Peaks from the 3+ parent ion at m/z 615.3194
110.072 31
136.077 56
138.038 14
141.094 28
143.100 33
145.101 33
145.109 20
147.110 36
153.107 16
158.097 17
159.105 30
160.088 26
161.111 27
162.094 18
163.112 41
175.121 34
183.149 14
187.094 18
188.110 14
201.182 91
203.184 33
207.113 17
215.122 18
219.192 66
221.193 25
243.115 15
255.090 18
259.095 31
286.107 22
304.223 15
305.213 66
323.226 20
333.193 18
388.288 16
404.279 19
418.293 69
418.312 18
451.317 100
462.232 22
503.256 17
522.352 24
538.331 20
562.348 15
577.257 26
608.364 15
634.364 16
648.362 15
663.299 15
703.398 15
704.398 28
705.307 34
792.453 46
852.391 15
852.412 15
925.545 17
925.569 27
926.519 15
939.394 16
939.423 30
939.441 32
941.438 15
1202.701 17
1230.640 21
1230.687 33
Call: (itraq8)-ISESAISFQDEASR
Match confidence: 99%
PTMs: an iTRAQ 8-plex tag on the N-terminus
Backbone bonds with an ion: 10 of 13
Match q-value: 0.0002
Measured neutral mass: 1842.936 Da
Annotated peaks: 418.293 b1 | 305.213 cleaved tag | 792.453 b5 | 175.121 y1 | 705.307 y6 | 939.423 y8 | 577.257 y5 | 462.232 y4 | 333.193 y3 | 634.364 b3 | 703.398 b4-H2O | 852.391 y7

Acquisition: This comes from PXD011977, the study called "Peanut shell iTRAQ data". The sample is from Arachis hypogaea. Sample conditions: run type: fraction series; material: shell; extract: high-pH reversed-phase peptide fraction; itraq channels: mixed treatment conditions. Enzyme used for proteolysis: trypsin. The mass spectrometer was TripleTOF 5600.